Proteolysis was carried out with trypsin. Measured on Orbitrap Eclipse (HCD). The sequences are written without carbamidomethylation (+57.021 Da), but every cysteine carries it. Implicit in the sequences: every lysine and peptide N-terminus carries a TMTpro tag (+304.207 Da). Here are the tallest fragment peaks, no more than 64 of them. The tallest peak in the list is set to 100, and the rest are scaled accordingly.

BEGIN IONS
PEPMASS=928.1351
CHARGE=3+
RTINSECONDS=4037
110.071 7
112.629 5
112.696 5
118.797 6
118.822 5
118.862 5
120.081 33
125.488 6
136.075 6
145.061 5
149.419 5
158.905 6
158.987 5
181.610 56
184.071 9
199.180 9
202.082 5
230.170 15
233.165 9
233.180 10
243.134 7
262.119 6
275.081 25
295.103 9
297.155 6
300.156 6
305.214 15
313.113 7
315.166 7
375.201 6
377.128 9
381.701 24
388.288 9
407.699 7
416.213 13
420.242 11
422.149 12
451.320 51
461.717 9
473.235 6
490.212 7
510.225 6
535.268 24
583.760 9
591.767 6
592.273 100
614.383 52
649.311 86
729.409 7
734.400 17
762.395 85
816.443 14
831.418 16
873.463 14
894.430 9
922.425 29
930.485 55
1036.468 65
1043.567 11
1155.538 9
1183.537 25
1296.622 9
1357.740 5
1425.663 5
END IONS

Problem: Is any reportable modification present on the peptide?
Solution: Negative.

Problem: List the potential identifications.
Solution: DDNICNFLEGGSLIGGSDYK
Probability correct: 99%

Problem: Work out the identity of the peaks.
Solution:
- imm(F), 120.081
- imm(Y), 136.075
- internal GS, 145.061
- internal GGS-H2O, 184.071
- internal GGS, 202.082
- internal LE, 243.134
- internal NF, 262.119
- internal CN, 275.081
- internal LEG, 300.156
- whole tag, 305.214
- internal GGSL, 315.166
- internal NFL, 375.201
- b1, 420.242
- internal CNF, 422.149
- y1, 451.320
- b2, 535.268
- y2, 614.383
- b3, 649.311
- y3, 729.409
- a4, 734.400
- b4, 762.395
- y4, 816.443
- y5, 873.463
- a5, 894.430
- b5, 922.425
- y6, 930.485
- b6, 1036.468
- y7, 1043.567
- a7, 1155.538
- b7, 1183.537
- b8, 1296.622
- y11, 1357.740
- b9, 1425.663

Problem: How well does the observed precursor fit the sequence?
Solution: Calculated m/z 928.1332 implies an error of +2.1 ppm.

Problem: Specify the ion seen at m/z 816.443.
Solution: The peak at m/z 816.443 comes from y4, that is, the last 4 residues (SDYK), charge 1+.

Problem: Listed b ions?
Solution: b1, b2, b3, b4, b5, b6, b7, b8 and b9.